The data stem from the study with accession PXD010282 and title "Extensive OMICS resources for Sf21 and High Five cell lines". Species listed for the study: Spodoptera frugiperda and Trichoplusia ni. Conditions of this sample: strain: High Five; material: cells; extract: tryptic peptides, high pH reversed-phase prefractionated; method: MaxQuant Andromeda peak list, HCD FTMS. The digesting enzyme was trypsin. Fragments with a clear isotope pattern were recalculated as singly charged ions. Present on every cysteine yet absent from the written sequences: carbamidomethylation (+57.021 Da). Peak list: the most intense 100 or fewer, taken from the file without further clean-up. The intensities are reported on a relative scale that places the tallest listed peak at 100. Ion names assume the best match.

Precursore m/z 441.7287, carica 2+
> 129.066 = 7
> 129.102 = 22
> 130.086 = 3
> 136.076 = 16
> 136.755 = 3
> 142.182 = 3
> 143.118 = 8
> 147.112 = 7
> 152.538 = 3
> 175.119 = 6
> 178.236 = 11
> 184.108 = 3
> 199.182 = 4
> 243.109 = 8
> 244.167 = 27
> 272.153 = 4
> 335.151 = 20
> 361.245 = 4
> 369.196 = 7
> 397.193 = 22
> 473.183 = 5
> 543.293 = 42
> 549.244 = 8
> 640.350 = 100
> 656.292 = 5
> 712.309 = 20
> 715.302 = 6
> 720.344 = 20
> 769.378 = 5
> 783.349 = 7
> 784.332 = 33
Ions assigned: 147.112 = y1 +K, 244.167 = y2 +P, 543.293 = y5 +PAM, 272.153 = y5²⁺, 640.350 = y6 +P, 129.066 = b2 +AG, 243.109 = b3 +N, 129.102 = y1-H2O, 130.086 = y1-NH3, 397.193 = internal PPAM
Top candidate: AGNPPAMPK [high]
Calculated mass: 881.4429 Da
Precursor error: -0.1 ppm
Intensity explained: 55%
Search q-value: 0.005
Protein match: Mitochondrial carrier homolog 2-like (LOC113497244, A0A7E5VW09)
Protein positions: 251-259
Taxon: Trichoplusia ni
Residues whose order the peaks leave open: A1-G2, P5-M7